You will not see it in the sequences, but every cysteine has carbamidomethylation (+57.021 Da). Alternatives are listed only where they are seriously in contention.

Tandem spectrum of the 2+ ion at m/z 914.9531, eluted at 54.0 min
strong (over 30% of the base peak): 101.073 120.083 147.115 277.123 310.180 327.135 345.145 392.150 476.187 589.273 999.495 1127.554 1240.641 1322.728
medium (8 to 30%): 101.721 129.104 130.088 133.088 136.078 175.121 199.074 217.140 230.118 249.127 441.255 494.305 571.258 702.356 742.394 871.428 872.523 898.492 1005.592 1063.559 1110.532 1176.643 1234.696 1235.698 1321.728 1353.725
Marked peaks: Imm-Q 101.073 | y1-H2O 129.104 | y1-NH3 130.088 | Imm-Y 136.078 | y1 147.115 | b2-H2O 199.074 | int(TQ) 230.118 | y2 310.180 | b3-H2O 327.135 | b3 345.145 | b4 476.187 | y4 494.305 | b5-H2O 571.258 | b5 589.273 | b6 702.356 | y6 742.394 | y7 871.428 | y8 999.495 | y9-CH4SO 1063.559 | y9-NH3 1110.532 | y9 1127.554 | y10-CH4SO 1176.643 | y10 1240.641 | y11 1353.725
ID: DTQMLLQQETM[Oxidation]ALYK [0.90]
Elemental formula: C78H129N19O27S2; Share of listed intensity explained: 67%; Bond coverage: 10 of 14; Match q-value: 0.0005; Precursor neutral mass: 1827.892 Da; Stretches of unproven order: D1-Q3, T10-M11, A12-L13

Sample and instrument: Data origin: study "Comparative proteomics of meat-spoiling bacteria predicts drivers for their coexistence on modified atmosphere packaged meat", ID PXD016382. The enzyme used for digestion was trypsin. Spectra were recorded on Q Exactive HF-X using HCD fragmentation.